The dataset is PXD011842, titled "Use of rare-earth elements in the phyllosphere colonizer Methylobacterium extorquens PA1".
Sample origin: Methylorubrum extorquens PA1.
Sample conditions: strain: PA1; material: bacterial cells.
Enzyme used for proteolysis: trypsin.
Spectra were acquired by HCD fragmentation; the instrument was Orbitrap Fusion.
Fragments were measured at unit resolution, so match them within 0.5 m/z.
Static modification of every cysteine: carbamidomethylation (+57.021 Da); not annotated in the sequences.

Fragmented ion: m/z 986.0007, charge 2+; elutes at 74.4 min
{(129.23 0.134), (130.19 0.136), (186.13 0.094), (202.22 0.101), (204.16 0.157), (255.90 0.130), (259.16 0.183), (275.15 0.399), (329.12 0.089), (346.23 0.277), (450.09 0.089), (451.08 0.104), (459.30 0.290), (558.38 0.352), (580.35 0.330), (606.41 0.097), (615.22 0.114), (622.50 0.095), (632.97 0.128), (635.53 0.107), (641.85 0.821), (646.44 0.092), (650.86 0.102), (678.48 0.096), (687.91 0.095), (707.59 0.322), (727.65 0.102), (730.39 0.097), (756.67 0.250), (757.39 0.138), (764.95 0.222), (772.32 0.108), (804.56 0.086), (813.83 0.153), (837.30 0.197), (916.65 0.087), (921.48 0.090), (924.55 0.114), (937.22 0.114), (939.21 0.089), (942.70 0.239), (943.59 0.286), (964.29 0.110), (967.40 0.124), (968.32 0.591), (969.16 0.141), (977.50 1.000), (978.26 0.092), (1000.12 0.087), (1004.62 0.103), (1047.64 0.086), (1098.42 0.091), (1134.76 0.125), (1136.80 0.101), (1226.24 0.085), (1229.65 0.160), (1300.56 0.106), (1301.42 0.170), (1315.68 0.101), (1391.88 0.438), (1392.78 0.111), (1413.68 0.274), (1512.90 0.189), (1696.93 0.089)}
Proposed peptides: {"[Formyl]-TAGANHGAESGFTAIVLAAGK": "tentative"}
Precursor neutral mass: 1969.987 Da
Annotation: 204.16 -> y2+, 275.15 -> y3+, 346.23 -> y4+, 459.30 -> y5+, 558.38 -> y6+, 1047.64 -> y11+, 1134.76 -> y12+, 1391.88 -> y15+, 764.95 -> y16++, 921.48 -> y20++, 329.12 -> b4+, 580.35 -> b6+, 837.30 -> b9+, 924.55 -> b10+, 1229.65 -> b13+, 1300.56 -> b14+, 650.86 -> b14++, 1413.68 -> b15+, 707.59 -> b15++, 1512.90 -> b16+, 1696.93 -> b18+, 129.23 -> y1-H2O+, 186.13 -> y2-H2O+, 964.29 -> b11-NH3+, 641.85 -> b14-H2O++, 130.19 -> b1+ or y1-NH3+, 1392.78 -> y15+ M+1